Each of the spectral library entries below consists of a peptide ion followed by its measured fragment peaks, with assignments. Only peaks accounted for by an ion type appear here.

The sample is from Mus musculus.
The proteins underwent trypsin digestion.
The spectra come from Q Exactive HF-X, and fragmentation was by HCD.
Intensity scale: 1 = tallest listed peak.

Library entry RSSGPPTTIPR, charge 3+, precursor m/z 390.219
86.10, 0.738 <imm L/I>; 175.12, 0.086 <y1>; 255.14, 0.087 <y2-NH3>; 272.17, 0.125 <y2>
333.17, 0.193 <b7-H2O^2>; 360.20, 0.105 <a4>; 388.19, 1.000 <b4>; 486.30, 0.087 <y4>
587.35, 0.078 <y5>; 665.33, 0.298 <b7-H2O>; 684.40, 0.122 <y6>
Match probability: 0.99

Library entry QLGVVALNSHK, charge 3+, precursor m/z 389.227
84.04, 0.113 <imm Q-NH3>; 84.08, 0.206 <imm K-NH3>; 86.10, 1.000 <imm L/I>; 110.07, 0.240 <imm H>
129.10, 0.734 <y1-H2O>; 130.09, 0.131 <y1-NH3>; 143.12, 0.175 <internal LG-CO>; 147.11, 0.261 <y1>
157.10, 0.161 <internal GV>; 171.11, 0.129 <internal LG>; 214.15, 0.154 <a2>; 225.12, 0.122 <b2-NH3>
256.17, 0.135 <internal GVV>; 284.17, 0.161 <y2>; 371.20, 0.244 <y3>; 380.23, 0.435 <b4-H2O>
381.22, 0.127 <b4-NH3>; 384.72, 0.224 <y7^2>; 479.30, 0.202 <b5-H2O>; 485.25, 0.433 <y4>
550.34, 0.177 <b6-H2O>; 598.33, 0.393 <y5>; 669.37, 0.545 <y6>; 768.44, 0.207 <y7>
Match probability: 0.99